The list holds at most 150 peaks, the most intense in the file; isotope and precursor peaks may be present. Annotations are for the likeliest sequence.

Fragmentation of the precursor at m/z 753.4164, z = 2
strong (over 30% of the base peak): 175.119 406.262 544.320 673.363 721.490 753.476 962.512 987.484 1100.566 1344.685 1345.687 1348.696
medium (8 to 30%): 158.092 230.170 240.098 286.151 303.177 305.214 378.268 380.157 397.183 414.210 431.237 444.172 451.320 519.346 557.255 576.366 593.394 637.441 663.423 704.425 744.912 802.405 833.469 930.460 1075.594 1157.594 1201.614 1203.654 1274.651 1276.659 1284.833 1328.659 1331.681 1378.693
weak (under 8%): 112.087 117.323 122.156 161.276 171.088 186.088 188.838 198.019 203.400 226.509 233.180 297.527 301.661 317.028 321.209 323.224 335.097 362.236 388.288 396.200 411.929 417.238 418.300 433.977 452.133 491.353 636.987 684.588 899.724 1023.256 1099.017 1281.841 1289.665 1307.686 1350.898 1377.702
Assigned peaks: 112.087 [Imm-R-NH3], 158.092 [y1-NH3], 175.119 [y1], 186.088 [int(GQ)], 286.151 [y2-NH3], 303.177 [y2], 305.214 [whole tag], 378.268 [a1], 406.262 [b1], 414.210 [y3-NH3], 431.237 [y3], 444.172 [int(GQEE)], 491.353 [a2], 519.346 [b2], 544.320 [y4], 576.366 [b3], 673.363 [y5], 704.425 [b4], 802.405 [y6], 833.469 [b5], 930.460 [y7], 962.512 [b6], 987.484 [y8], 1075.594 [b7], 1100.566 [y9], 1203.654 [b8]
Sequences that fit:
1) [+304.2071]-TIGQEEIQQR: near certain, 99%
Elemental formula: C57[13C]7H109N17[15N]2O22
Monoisotopic mass: 1504.8170 Da
Precursor error: +0.8 ppm
Explained intensity: 39%
Cleavages seen: 9 of 9
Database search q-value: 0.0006
Termini: one end was not made by the enzyme

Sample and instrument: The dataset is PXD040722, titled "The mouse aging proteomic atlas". Sampled organism(s): Mus musculus. Enzymatic digestion was performed using trypsin. Mass spectrometer: Orbitrap Fusion Lumos.